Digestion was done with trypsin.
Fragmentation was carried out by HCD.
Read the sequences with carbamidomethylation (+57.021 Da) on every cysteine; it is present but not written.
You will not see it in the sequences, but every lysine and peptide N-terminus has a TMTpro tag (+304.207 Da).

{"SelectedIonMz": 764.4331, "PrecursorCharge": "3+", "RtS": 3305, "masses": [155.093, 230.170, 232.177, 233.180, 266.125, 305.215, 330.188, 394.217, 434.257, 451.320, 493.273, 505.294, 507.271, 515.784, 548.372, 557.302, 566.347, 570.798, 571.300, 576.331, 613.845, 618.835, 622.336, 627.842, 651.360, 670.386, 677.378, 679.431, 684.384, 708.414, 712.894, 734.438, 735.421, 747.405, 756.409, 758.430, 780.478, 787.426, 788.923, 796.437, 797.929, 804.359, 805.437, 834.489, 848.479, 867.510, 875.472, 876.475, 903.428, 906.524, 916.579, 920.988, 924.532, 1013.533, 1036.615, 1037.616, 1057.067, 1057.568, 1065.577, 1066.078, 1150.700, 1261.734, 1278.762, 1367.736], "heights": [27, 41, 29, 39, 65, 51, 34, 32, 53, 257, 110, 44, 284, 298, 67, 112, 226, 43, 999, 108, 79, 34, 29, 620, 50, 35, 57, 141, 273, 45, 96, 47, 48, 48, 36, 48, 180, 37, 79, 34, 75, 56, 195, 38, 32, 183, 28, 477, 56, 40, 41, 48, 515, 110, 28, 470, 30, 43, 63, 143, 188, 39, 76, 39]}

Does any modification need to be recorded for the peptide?
No.

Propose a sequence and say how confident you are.
EAATQAHQILGSTIDK
ID confidence: 99%

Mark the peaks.
y1 +K = 451.320; y2 +D = 566.347; y3 +I = 679.431; y4 +T = 780.478; y5 +S = 867.510; y6 +G = 924.532; y7 +L = 1037.616; y8 +I = 1150.700; y9 +Q = 1278.762; y10 2+ +H = 708.414; b1 +E = 434.257; b2 +A = 505.294; b3 +A = 576.331; b4 +T = 677.378; b5 +Q = 805.437; b6 +A = 876.475; b7 +H = 1013.533; b7 2+ = 507.271; b8 2+ +Q = 571.300; b9 2+ +I = 627.842; b10 2+ +L = 684.384; b11 2+ +G = 712.894; b12 2+ +S = 756.409; b15 2+ +TID = 920.988; y6-H2O = 906.524; y9-NH3 = 1261.734; y11-NH3 2+ = 735.421; b5-H2O = 787.426; b9-H2O 2+ = 618.835; b12-H2O 2+ = 747.405; b13-H2O 2+ = 797.929; a6 = 848.479; parent-H2O 3+ = 758.430; int(HQ) = 266.125; intact tag = 305.215